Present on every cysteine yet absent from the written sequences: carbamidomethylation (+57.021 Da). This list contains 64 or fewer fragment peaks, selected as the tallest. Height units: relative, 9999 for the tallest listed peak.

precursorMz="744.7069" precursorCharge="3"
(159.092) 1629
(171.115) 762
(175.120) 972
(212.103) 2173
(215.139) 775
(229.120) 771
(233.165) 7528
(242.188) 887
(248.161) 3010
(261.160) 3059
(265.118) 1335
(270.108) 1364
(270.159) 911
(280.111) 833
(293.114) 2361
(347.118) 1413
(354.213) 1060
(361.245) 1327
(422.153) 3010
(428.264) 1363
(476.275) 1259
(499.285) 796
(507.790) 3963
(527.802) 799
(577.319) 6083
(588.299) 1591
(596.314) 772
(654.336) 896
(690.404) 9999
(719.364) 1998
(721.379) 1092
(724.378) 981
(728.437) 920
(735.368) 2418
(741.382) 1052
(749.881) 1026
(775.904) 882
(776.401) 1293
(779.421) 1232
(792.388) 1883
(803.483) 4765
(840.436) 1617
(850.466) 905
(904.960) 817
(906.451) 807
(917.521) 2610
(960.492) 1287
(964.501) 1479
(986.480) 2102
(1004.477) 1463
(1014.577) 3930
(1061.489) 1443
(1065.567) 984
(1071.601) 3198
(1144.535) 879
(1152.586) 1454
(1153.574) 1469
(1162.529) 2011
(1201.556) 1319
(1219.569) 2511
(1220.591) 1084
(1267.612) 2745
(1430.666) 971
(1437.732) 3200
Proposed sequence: FLYEELGLDSTNAFEDLKK, 99%
Precursor mass error: -0.4 ppm
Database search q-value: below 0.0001
Protein: Prolyl endopeptidase (Prepl, A0A9J7G3J5)
Location: 699-717
Measured neutral mass: 2231.099 Da
Marked peaks:
mz,ion
233.165,a2
1437.732,y13
261.160,b2
422.153,internal YEE
1267.612,y11
986.480,y17++
719.364,y13++
840.436,y15++
964.501,y8
1152.586,y10
776.401,y14++ isotope
779.421,y6
1065.567,y9
850.466,y7
775.904,y14++
904.960,y16++
Probable co-eluting peptide: KIWCFGPDGTGPNILTDITK, charge 3, m/z 745.05; its peaks: b2 242.188, y2 248.161, y3 361.245, b3 428.264, y4 476.275, y5 577.319, b4 588.299, y6 690.404, b5 735.368, b6 792.388, y7 803.483, y9 1014.577, b9 1061.489, y10 1071.601, b10 1162.529

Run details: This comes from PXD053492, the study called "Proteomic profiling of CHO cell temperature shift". Sample species: Cricetulus griseus. Sample conditions: strain: CHO-K1 (monoclonal antibody producing); material: cells; medium: SFM-II; treatment: 37 °C (no shift). The enzyme used for digestion was trypsin. Fragmentation by HCD; spectra measured on Orbitrap Eclipse.